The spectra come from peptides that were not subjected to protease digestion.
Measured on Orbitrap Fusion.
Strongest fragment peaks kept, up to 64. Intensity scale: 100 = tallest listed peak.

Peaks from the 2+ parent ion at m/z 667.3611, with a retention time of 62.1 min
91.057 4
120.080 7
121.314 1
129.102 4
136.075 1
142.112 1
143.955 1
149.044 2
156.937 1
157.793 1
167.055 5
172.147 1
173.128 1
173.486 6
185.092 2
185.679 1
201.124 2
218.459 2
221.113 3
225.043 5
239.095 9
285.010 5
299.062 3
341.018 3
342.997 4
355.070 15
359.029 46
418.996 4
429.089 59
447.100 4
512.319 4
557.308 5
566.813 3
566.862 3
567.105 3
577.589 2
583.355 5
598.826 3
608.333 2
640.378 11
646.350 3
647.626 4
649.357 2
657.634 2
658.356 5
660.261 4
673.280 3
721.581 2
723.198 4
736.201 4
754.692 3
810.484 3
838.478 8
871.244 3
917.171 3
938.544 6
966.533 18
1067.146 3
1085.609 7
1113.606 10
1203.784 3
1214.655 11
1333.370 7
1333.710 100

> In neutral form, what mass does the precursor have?
It comes to 1332.708 Da, via (m/z − 1.00728) × 2.

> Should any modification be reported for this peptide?
Modifications to report: none.

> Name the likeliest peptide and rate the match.
* RLLEAGPTQFTT, firm

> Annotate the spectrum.
1333.710 = precursor, 966.533 = b9, 1214.655 = b11, 640.378 = b6, 1113.606 = b10, 838.478 = b8, 120.080 = imm F, 1085.609 = a10, 938.544 = a9, 658.356 = precursor-H2O^2, 557.308 = b10^2, 583.355 = b5, 512.319 = b4, 221.113 = y2, 598.826 = b11-H2O^2, 810.484 = a8

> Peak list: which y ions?
y2.